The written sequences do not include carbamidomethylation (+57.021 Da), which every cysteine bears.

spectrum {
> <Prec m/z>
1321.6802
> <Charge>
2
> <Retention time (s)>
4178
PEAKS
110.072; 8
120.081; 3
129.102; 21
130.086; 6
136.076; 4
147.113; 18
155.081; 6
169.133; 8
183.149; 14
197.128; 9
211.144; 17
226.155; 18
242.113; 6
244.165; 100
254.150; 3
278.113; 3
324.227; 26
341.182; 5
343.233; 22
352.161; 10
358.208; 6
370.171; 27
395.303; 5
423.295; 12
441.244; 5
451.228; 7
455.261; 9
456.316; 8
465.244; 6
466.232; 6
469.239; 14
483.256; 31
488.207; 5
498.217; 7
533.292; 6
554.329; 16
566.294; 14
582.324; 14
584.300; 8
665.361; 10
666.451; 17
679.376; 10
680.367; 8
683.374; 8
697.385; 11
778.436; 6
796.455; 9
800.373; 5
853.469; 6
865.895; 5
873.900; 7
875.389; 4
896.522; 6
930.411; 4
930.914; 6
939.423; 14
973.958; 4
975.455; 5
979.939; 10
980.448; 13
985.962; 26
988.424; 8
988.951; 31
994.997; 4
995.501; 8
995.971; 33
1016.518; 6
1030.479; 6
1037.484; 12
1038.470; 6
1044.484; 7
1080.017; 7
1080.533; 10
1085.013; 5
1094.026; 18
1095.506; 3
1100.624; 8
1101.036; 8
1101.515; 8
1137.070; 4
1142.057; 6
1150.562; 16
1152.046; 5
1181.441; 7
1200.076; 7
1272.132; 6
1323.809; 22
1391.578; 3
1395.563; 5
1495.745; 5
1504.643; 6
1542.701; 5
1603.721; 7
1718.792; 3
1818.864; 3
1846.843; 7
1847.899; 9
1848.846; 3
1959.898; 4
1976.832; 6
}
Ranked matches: {"VPGSQLTLGYMEEHGFTEPILVPK": 0.99}
Formula: C121H188N28O36S
Bond coverage: 18 of 23
Taxon: Homo sapiens
Observed mass: 2641.346 Da
Stretches of unproven order: Y10-H14, T17-E18
Fragment annotation:
| m/z | ion |
|---|---|
| 244.165 | y2 |
| 988.951 | b18^2 |
| 483.256 | internal PGSQL |
| 370.171 | internal PGSQ |
| 324.227 | internal PIL |
| 343.233 | y3 |
| 129.102 | y1-H2O |
| 226.155 | a3 |
| 147.113 | y1 |
| 1094.026 | b20^2 |
| 666.451 | y6 |
| 211.144 | internal PI |
| 1150.562 | b21^2 |
| 554.329 | a6 |
| 469.239 | b5 |
| 582.324 | b6 |
| 183.149 | internal PI-CO |
| 980.448 | b18-NH3^2 |
| 1037.484 | b19^2 |
| 423.295 | internal PILV |
| 665.361 | b7-H2O |
| 979.939 | b18-H2O^2 |
| 796.455 | b8 |
| 197.128 | b2 |
| 110.072 | imm. H |
| 584.300 | internal PGSQLT |
| 169.133 | a2 |
| 456.316 | y4 |
| 683.374 | b7 |
| 1100.624 | y10 |
| 451.228 | b5-H2O |
| 873.900 | b16^2 |
| 242.113 | internal PGS |
| 778.436 | b8-H2O |
| 1272.132 | y23^2 |
| 155.081 | internal PG |
| 1142.057 | b21-NH3^2 |
| 130.086 | y1-NH3 |
| 853.469 | b9 |
| 441.244 | a5 |
| 1542.701 | b14 |
| 1085.013 | b20-H2O^2 |
| 341.182 | b4 |
| 800.373 | b15^2 |
| 136.076 | imm. Y |
| 1959.898 | b18-NH3 |
| 120.081 | imm. F |
| 254.150 | b3 |

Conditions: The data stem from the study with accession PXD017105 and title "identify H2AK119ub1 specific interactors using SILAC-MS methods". Sample origin: Homo sapiens. Peptides were generated by digestion with trypsin. MS instrument: Q Exactive | fragmentation: HCD.